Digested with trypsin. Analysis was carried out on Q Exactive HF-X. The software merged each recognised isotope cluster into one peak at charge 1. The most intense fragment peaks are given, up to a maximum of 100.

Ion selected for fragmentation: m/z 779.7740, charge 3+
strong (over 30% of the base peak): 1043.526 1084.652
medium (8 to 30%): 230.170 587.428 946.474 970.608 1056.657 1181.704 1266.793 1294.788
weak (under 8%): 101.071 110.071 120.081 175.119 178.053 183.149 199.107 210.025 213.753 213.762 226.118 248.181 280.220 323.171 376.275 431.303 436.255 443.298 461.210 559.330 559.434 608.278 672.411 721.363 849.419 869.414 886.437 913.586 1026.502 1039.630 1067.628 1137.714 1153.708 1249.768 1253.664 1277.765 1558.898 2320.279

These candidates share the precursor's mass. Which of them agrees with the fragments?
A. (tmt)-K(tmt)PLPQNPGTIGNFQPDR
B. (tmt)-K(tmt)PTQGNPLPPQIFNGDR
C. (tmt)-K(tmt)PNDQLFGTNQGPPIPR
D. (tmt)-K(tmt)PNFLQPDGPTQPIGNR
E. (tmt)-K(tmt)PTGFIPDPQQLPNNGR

Option B, (tmt)-K(tmt)PTQGNPLPPQIFNGDR. The b and y ions that match come to 3 for A, 14 for B, 2 for C, 2 for D and 2 for E.

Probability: 0.99
Labelled peaks:
b6+: 1084.652
y9+: 1043.526
b7+: 1181.704
a6+: 1056.657
y8+: 946.474
b8+: 1294.788
a8+: 1266.793
b1+: 587.428
tag ion: 230.170
b5+: 970.608
y1+: 175.119
y9-NH3+: 1026.502
b4+: 913.586
y11+: 1253.664
a7+: 1153.708
int PQ: 226.118
int PPQ: 323.171
y5+: 608.278
y6+: 721.363
int LPPQ: 436.255
y7+: 849.419
a1+: 559.434
b6-NH3+: 1067.628
b8-NH3+: 1277.765
immonium Q: 101.071
y4+: 461.210
immonium F: 120.081
int PT: 199.107